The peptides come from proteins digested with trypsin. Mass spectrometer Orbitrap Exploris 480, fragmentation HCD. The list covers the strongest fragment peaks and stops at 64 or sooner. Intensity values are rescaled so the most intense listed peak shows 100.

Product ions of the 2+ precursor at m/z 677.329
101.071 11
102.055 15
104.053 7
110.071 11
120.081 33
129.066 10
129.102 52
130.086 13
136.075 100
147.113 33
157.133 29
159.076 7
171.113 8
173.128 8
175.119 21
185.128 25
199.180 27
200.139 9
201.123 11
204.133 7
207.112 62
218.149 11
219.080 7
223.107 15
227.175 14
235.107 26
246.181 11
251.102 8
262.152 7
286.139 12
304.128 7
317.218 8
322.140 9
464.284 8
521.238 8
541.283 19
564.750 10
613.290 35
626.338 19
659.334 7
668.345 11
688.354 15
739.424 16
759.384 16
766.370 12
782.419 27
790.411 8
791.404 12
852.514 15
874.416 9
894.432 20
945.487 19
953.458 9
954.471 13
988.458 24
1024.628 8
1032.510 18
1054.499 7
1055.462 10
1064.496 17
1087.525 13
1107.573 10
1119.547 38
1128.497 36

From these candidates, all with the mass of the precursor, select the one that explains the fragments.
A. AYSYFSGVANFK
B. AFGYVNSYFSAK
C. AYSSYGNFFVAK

The answer is AYSSYGNFFVAK, option C. Matched b and y ions stand at 5 for A, 2 for B and 10 for C.

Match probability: 0.99
Ion assignments: 147.113: y1; 218.149: y2; 317.218: y3; 464.284: y4; 782.419: y7; 945.487: y8; 1032.510: y9; 1119.547: y10; 235.107: b2; 322.140: b3; 129.102: y1-H2O; 130.086: y1-NH3; 200.139: y2-H2O; 201.123: y2-NH3; 304.128: b3-H2O; 207.112: a2; 120.081: immonium F; 136.075: immonium Y
Probable co-eluting peptide: LASYADC(+57.02)YVNDAFGTAHR [z=3] - 175.119: y1; 185.128: b2; 541.283: y5; 688.354: y6; 759.384: y7; 874.416: y8; 988.458: y9; 1087.525: y10